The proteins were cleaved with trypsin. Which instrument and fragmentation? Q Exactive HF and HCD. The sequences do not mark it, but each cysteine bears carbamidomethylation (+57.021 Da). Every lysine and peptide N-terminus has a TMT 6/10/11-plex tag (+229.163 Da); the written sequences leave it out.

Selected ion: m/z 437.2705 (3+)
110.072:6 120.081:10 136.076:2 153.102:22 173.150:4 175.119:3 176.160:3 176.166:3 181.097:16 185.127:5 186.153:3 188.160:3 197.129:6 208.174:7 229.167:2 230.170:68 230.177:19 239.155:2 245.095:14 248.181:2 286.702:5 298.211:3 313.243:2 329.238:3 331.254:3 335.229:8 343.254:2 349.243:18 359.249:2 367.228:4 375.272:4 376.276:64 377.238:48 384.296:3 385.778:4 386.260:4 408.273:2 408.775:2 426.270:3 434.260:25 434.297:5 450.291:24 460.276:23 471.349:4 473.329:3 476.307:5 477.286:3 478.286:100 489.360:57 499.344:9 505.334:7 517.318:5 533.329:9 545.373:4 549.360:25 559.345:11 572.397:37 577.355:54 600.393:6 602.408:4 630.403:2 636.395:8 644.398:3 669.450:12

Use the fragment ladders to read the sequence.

The precursor, m/z 437.2705 with charge state 3+, has neutral mass 1308.790 Da.

y ions: C-terminus first, starting mass water plus a proton (19.018):
y1 376.276: +357.258 = K(+229.16)
y2 489.360: +113.084 = L/I
y3 636.395: +147.035 = M(+15.99)
Remaining mass between the last y ion and MH+: 673.40 = unidentified residues

b ions in order from the N-terminus, measured from a proton (1.007):
b1 377.238: +376.231 = F with the terminal +229.16
b2 478.286: +101.048 = T
b3 577.355: +99.069 = V

Between the cleavages of b 577.355 and y 636.395, by the precursor mass: 97.05 = P

FTVPM[+15.9949]LK is the matched peptide, and its calculated mass is 1308.788 Da. The ladders do not distinguish L from I.

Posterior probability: 99%
Peak identities: 120.081 immonium F | 197.129 internal-VP | 230.170 tag ion | 245.095 internal-PM[+15.9949] | 335.229 y(4)-CH4SO++ | 349.243 a(1) | 359.249 y(1)-NH3 | 367.228 y(4)++ | 376.276 y(1) | 377.238 b(1) | 450.291 a(2) | 460.276 b(2)-H2O | 471.349 y(2)-H2O | 478.286 b(2) | 489.360 y(2) | 549.360 a(3) | 559.345 b(3)-H2O | 572.397 y(3)-CH4SO | 577.355 b(3) | 636.395 y(3) | 669.450 y(4)-CH4SO